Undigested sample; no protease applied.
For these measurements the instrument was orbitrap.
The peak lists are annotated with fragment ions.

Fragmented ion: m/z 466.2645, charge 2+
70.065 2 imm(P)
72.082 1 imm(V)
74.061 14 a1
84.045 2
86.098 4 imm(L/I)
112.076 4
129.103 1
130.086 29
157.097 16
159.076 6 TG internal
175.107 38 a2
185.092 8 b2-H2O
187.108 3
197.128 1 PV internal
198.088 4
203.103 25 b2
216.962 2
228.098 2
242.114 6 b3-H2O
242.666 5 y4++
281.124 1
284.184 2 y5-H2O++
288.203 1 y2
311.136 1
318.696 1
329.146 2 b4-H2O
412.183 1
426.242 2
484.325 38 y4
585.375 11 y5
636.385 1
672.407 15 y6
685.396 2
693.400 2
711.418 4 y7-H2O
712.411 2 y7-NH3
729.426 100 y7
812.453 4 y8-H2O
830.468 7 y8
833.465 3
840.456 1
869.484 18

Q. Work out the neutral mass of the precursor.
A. 930.514 Da. Working: subtract the proton mass 1.00728 from the m/z, then multiply by 2.

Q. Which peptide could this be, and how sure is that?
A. TTGSTPVLR, 0.99

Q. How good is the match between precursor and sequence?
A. By calculation the m/z is 466.2640, which means an error of +1.1 ppm.

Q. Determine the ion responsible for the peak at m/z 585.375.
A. The identity of the m/z 585.375 peak is y5: the last 5 residues (TPVLR), charge 1+.

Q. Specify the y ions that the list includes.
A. y2, y4, y5, y6, y7 and y8.